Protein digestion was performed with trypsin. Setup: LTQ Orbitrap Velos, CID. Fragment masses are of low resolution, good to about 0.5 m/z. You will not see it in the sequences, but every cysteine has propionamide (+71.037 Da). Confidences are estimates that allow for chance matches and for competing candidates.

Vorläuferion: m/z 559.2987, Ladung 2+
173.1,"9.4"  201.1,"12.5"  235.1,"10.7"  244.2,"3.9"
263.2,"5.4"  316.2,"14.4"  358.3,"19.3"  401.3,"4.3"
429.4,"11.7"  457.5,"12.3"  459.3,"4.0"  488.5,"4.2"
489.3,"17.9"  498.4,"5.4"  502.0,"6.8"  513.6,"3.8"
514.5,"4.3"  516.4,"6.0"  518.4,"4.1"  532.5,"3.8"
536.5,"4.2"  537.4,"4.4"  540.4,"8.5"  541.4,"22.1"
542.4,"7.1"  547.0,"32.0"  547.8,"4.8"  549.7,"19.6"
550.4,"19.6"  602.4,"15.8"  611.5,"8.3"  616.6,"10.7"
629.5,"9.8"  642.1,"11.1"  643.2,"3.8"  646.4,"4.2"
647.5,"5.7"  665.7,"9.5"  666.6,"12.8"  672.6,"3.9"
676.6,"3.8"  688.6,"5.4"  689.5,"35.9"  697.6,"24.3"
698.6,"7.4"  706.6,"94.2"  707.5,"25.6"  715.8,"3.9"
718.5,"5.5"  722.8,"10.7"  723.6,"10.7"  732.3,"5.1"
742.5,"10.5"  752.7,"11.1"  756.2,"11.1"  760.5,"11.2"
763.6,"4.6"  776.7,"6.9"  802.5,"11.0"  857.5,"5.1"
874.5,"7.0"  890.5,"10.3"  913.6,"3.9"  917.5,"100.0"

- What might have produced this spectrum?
  TVDLSLMNPK
Probability correct: 0.99
Next best: nothing close

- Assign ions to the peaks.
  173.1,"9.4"[?]  201.1,"12.5"[b2]  235.1,"10.7"[?]  244.2,"3.9"[y2]
263.2,"5.4"[?]  316.2,"14.4"[b3]  358.3,"19.3"[y3]  401.3,"4.3"[a4]
429.4,"11.7"[b4]  457.5,"12.3"[?]  459.3,"4.0"[y8++]  488.5,"4.2"[?]
489.3,"17.9"[y4]  498.4,"5.4"[b5-H2O]  502.0,"6.8"[?]  513.6,"3.8"[?]
514.5,"4.3"[?]  516.4,"6.0"[b5]  518.4,"4.1"[?]  532.5,"3.8"[?]
536.5,"4.2"[?]  537.4,"4.4"[?]  540.4,"8.5"[?]  541.4,"22.1"[?]
542.4,"7.1"[?]  547.0,"32.0"[?]  547.8,"4.8"[?]  549.7,"19.6"[?]
550.4,"19.6"[p-H2O++]  602.4,"15.8"[y5]  611.5,"8.3"[b6-H2O]  616.6,"10.7"[?]
629.5,"9.8"[b6]  642.1,"11.1"[?]  643.2,"3.8"[?]  646.4,"4.2"[?]
647.5,"5.7"[?]  665.7,"9.5"[?]  666.6,"12.8"[?]  672.6,"3.9"[?]
676.6,"3.8"[?]  688.6,"5.4"[?]  689.5,"35.9"[y6]  697.6,"24.3"[?]
698.6,"7.4"[?]  706.6,"94.2"[?]  707.5,"25.6"[?]  715.8,"3.9"[?]
718.5,"5.5"[?]  722.8,"10.7"[?]  723.6,"10.7"[?]  732.3,"5.1"[?]
742.5,"10.5"[b7-H2O]  752.7,"11.1"[?]  756.2,"11.1"[?]  760.5,"11.2"[b7]
763.6,"4.6"[?]  776.7,"6.9"[?]  802.5,"11.0"[y7]  857.5,"5.1"[b8-NH3]
874.5,"7.0"[b8]  890.5,"10.3"[?]  913.6,"3.9"[?]  917.5,"100.0"[y8]

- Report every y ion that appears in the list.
  y2, y3, y4, y5, y6, y7 and y8.

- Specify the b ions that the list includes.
  b2, b3, b4, b5, b6, b7 and b8.

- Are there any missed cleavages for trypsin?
  None were missed.